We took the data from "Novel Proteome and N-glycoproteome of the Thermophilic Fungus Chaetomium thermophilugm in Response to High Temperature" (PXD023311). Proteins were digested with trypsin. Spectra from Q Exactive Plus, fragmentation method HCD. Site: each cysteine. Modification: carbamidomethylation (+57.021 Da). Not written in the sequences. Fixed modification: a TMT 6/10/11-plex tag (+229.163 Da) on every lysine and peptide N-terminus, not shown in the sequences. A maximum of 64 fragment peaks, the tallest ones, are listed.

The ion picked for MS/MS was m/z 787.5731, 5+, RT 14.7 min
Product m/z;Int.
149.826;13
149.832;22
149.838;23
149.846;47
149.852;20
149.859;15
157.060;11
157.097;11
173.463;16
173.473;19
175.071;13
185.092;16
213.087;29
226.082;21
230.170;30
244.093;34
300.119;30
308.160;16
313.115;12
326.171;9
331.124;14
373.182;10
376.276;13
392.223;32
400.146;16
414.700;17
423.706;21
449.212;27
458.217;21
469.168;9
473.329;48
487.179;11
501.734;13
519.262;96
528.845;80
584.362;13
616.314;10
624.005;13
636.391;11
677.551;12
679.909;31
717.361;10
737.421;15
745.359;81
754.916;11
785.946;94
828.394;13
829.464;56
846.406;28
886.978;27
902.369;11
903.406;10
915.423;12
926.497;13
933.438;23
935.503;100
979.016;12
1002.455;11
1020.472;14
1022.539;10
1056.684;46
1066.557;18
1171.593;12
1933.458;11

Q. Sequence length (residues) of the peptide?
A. 33 residues long.

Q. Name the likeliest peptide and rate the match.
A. SSDPETSSSSSSSSSSSSSSPDSPDSSQPEKPK (near certain)

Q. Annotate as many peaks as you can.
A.
mz,ion
157.060,internal-SS-H2O
157.097,internal-SP-CO
175.071,internal-SS
185.092,internal-SP
213.087,internal-DP
230.170,whole tag
300.119,internal-SDP
376.276,y1+
473.329,y2+
519.262,b3+
528.845,y5++
584.362,y6-NH3++
616.314,b4+
624.005,y13+++
636.391,y7++
679.909,y8++
717.361,a5+
737.421,y9++
745.359,b5+
785.946,y10++
828.394,b6-H2O+
829.464,y11++
846.406,b6+
886.978,y12++
915.423,b7-H2O+
926.497,y13-H2O++
933.438,b7+
935.503,y13++
979.016,y14++
1002.455,b8-H2O+
1020.472,b8+
1022.539,y15++
1056.684,y5+

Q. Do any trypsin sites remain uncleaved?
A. None were missed.

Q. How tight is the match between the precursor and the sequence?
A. Theoretical m/z 787.5741; mass error -1.2 ppm.

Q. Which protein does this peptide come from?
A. Uncharacterized protein (CTHT_0032730, G0S596, Chaetomium thermophilum), residues 40 to 72.